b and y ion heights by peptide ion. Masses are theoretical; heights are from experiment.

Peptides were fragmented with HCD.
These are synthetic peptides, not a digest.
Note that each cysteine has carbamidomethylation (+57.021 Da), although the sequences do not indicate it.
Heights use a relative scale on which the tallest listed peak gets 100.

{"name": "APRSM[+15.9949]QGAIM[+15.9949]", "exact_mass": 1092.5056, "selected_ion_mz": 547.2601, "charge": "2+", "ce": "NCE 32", "masses": [166.053, 279.137, 280.136, 325.198, 344.166, 350.174, 372.677, 407.196, 408.195, 464.737, 511.742, 559.266, 687.324, 744.346, 815.383, 928.467], "heights": [100, 36, 3, 3, 1, 2, 16, 2, 10, 1, 1, 4, 7, 13, 59, 36], "assignment": ["y1", "y2", "b5 2+", "b3", "b6 2+", "y3", "b7 2+", "y4", "b8 2+", "b9 2+", "y9 2+", "b5", "b6", "b7", "b8", "b9"]}

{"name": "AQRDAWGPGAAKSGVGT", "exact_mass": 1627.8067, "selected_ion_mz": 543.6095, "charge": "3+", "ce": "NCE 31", "masses": [120.066, 177.087, 200.103, 356.204, 364.677, 393.188, 420.209, 422.730, 441.714, 451.241, 470.225, 471.231, 505.744, 542.268, 544.280, 548.304, 619.341, 677.337, 690.378, 715.363, 726.871, 728.347, 747.400, 755.381, 785.369, 844.452, 901.474, 939.443, 1010.480, 1081.517], "heights": [13, 14, 2, 3, 5, 21, 2, 100, 8, 11, 6, 6, 3, 16, 10, 11, 22, 4, 15, 3, 4, 37, 34, 2, 73, 15, 7, 3, 2, 3], "assignment": ["y1", "y2", "b2", "b3", "b6 2+", "b7 2+", "y5", "y10 2+", "b8 2+", "y11 2+", "b9 2+", "b4", "b10 2+", "b5", "y12 2+", "y6", "y7", "b14 2+", "y8", "y15 2+", "b15 2+", "b6", "y9", "b16 2+", "b7", "y10", "y11", "b9", "b10", "b11"]}

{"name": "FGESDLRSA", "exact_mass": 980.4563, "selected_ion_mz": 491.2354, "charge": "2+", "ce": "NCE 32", "masses": [177.087, 205.097, 333.188, 334.140, 446.272, 561.299, 648.331, 777.374, 805.384, 834.395], "heights": [4, 38, 13, 7, 53, 16, 54, 39, 1, 100], "assignment": ["y2", "b2", "y3", "b3", "y4", "y5", "y6", "y7", "b7", "y8"]}

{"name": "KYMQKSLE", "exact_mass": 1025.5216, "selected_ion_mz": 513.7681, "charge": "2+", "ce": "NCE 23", "masses": [148.060, 261.145, 292.166, 423.206, 440.241, 476.271, 551.265, 604.330, 679.360, 735.371, 766.392, 879.476, 898.434], "heights": [25, 13, 17, 11, 52, 16, 13, 13, 26, 63, 12, 12, 100], "assignment": ["y1", "y2", "b2", "b3", "b7 2+", "y4", "b4", "y5", "b5", "y6", "b6", "b7", "y7"]}

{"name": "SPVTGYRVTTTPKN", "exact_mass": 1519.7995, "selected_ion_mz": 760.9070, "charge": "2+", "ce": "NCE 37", "masses": [133.061, 185.092, 261.156, 284.160, 358.208, 385.208, 430.735, 442.230, 459.256, 481.259, 582.306, 661.352, 717.391, 761.394, 860.462, 916.521, 961.510, 1062.558, 1079.584, 1136.606, 1163.605, 1237.654, 1336.722], "heights": [6, 77, 40, 32, 100, 15, 3, 8, 8, 4, 2, 3, 6, 44, 8, 4, 16, 26, 7, 66, 90, 39, 13], "assignment": ["y1", "b2", "y2", "b3", "y3", "b4", "b8 2+", "b5", "y4", "b9 2+", "b11 2+", "y6", "y13 2+", "b7", "b8", "y8", "b9", "b10", "y9", "y10", "b11", "y11", "y12"]}

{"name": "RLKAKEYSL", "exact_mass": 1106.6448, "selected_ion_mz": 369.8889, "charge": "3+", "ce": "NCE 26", "masses": [132.102, 219.134, 235.166, 270.192, 299.213, 363.735, 445.266, 469.325, 488.782, 597.419, 639.335, 710.372, 726.462], "heights": [32, 9, 2, 5, 5, 5, 23, 3, 100, 4, 1, 2, 3], "assignment": ["y1", "y2", "b4 2+", "b2", "b5 2+", "b6 2+", "b7 2+", "b4", "b8 2+", "b5", "y5", "y6", "b6"]}

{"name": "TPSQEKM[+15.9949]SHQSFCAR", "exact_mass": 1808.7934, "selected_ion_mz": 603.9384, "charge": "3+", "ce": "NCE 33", "masses": [175.119, 199.108, 286.140, 406.187, 414.198, 453.205, 496.722, 521.735, 543.241, 553.255, 585.764, 634.287, 640.287, 698.808, 762.838, 768.346, 806.354, 854.880, 905.405, 992.437, 1139.472], "heights": [12, 33, 7, 9, 7, 12, 9, 5, 19, 23, 9, 26, 86, 33, 23, 72, 100, 14, 12, 14, 7], "assignment": ["y1", "b2", "b3", "y3", "b4", "y7 2+", "y8 2+", "b9 2+", "b5", "y4", "b10 2+", "y10 2+", "y5", "y11 2+", "y12 2+", "y6", "y13 2+", "y14 2+", "y7", "y8", "y9"]}

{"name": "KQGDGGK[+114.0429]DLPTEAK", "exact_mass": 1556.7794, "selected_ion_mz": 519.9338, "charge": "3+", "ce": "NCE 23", "masses": [147.113, 218.150, 257.161, 273.150, 314.182, 329.692, 347.193, 393.199, 429.209, 448.240, 450.712, 486.231, 507.254, 508.275, 536.785, 543.252, 545.293, 555.781, 565.296, 606.304, 622.810, 651.320, 658.377, 670.826, 706.344, 715.350, 773.404, 785.390, 900.417, 1013.501], "heights": [6, 16, 2, 10, 2, 3, 2, 30, 9, 4, 25, 4, 66, 15, 6, 7, 100, 2, 13, 4, 3, 10, 21, 21, 12, 17, 40, 3, 3, 4], "assignment": ["y1", "y2", "b2", "y5 2+", "b3", "y6 2+", "y3", "b7 2+", "b4", "y4", "b8 2+", "b5", "b9 2+", "y8 2+", "y9 2+", "b6", "y5", "b10 2+", "y10 2+", "b11 2+", "y11 2+", "y12 2+", "y6", "b12 2+", "b13 2+", "y13 2+", "y7", "b7", "b8", "b9"]}

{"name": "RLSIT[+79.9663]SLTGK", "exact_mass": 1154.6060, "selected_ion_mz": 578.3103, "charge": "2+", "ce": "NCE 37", "masses": [147.113, 204.134, 270.192, 305.182, 326.165, 357.224, 418.266, 470.309, 505.298, 851.439], "heights": [61, 100, 4, 78, 3, 7, 8, 13, 8, 6], "assignment": ["y1", "y2", "b2", "y3", "b5 2+", "b3", "y4", "b4", "y5", "b7"]}